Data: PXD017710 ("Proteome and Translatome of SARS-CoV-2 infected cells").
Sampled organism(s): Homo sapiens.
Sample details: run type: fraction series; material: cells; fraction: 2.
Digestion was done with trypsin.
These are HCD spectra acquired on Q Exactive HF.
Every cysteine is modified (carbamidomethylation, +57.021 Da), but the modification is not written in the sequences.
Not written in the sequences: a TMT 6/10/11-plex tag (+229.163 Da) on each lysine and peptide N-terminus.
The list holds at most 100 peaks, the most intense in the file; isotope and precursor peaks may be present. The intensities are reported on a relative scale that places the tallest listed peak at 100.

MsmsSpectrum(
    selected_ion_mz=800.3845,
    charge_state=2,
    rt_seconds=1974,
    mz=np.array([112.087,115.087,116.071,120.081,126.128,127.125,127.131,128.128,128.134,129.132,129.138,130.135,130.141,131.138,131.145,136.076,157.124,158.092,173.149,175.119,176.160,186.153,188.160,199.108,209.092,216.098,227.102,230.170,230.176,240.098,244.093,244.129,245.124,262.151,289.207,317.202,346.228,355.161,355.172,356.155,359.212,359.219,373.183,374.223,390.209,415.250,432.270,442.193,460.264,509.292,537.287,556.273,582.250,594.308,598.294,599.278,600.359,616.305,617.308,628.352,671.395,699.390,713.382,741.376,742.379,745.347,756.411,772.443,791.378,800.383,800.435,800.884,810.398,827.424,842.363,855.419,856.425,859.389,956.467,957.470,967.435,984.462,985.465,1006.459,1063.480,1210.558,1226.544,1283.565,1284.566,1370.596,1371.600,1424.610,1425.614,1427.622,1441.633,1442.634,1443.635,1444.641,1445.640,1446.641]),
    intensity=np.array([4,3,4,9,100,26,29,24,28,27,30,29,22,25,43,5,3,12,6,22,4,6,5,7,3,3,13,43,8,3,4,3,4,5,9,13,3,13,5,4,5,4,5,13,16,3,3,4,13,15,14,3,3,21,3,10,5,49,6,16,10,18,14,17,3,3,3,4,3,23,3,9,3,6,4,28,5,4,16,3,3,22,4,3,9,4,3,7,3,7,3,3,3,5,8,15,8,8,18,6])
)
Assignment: SGYGFNEPEQSR (very strong, 99%)
Modified residues: only the fixed ones; Molecular formula: C66[13C]4H103N18[15N]O24; Precursor mass error: +1.0 ppm; Matched intensity: 79%; Backbone bonds with an ion: 10 of 11; From protein: DBIRD complex subunit ZNF326 (ZNF326, Q5BKZ1); Position in protein: 91-102; Protein's organism: Homo sapiens
What each peak is: 126.128: reporter ion; 616.305: y5+; 131.145: reporter ion; 230.170: whole tag; 129.138: reporter ion; 127.131: reporter ion; 130.135: reporter ion; 128.134: reporter ion; 855.419: b6+; 129.132: reporter ion; 127.125: reporter ion; 131.138: reporter ion; 128.128: reporter ion; 800.383: precursor++; 984.462: b7+; 130.141: reporter ion; 175.119: y1+; 594.308: b4+; 741.376: b5+; 956.467: a7+; 390.209: y3+; 509.292: a3+; 537.287: b3+; 713.382: a5+; 355.161: internal-PEQ; 374.223: b2+; 227.102: internal-EP; 317.202: b1+; 158.092: y1-NH3+; 599.278: y5-NH3+; 289.207: a1+; 1063.480: y9+; 120.081: imm F; 800.884: precursor++ isotope; 199.108: internal-EP-CO; 1283.565: y11+; 617.308: y5+ isotope; 827.424: a6+; 856.425: b6+ isotope; 262.151: y2+; 136.076: imm Y; 985.465: b7+ isotope; 245.124: y2-NH3+; 112.087: imm R-NH3; 859.389: y7+; 1210.558: b9+; 442.193: internal-PEQS; 842.363: y7-NH3+; 244.093: internal-NE; 957.470: a7+ isotope; 745.347: y6+; 209.092: internal-EP-H2O; 598.294: y5-H2O+; 1006.459: y8+; 346.228: a2+; 216.098: internal-QS; 967.435: b7-NH3+; 1226.544: y10+; 742.379: b5+ isotope; 1284.566: y11+ isotope; 791.378: precursor-H2O++